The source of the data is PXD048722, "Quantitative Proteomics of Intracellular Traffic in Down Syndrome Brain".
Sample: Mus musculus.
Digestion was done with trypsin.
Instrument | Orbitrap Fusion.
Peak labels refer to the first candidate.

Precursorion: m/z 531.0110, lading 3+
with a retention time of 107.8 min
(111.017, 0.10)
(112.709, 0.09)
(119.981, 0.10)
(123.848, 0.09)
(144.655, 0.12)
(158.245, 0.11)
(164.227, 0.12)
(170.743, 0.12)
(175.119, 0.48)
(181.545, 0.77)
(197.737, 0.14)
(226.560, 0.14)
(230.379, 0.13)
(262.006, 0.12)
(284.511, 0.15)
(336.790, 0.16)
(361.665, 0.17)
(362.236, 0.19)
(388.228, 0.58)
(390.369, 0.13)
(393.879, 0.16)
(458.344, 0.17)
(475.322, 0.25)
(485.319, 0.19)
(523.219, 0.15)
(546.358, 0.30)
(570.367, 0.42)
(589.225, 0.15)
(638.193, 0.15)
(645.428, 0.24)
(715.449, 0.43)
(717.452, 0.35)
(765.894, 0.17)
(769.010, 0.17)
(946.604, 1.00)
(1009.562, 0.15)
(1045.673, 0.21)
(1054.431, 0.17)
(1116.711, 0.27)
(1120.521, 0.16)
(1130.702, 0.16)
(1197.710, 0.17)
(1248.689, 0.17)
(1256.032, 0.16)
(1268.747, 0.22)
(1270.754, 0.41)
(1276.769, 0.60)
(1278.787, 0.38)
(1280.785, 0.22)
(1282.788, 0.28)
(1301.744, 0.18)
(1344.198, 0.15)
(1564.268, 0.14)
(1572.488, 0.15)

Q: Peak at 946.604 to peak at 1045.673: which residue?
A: Observed difference: 99.069. Matching residue: valine (V). Residue mass: 99.068.

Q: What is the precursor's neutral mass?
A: The value is 1590.011 Da, the product of (m/z − 1.00728) and 3.

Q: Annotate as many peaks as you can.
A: 175.119 = y1 +R; 946.604 = y5; 1045.673 = y6 +V; 1116.711 = y7 +A; 362.236 = b1 +[+304.2071]-G; 475.322 = b2 +I; 546.358 = b3 +A; 645.428 = b4 +V

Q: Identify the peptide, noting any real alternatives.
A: [+304.2071]-GIAVPEK[+304.2071]LR
P(correct): 98%
Alternatives: none close

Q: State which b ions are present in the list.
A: b1, b2, b3 and b4.

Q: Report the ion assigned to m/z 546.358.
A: The peak at m/z 546.358 is b3: the first 3 residues (GIA), charge 1+.

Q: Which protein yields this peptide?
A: Serine--tRNA ligase, cytoplasmic (Sars1, P26638), residues 449 to 457.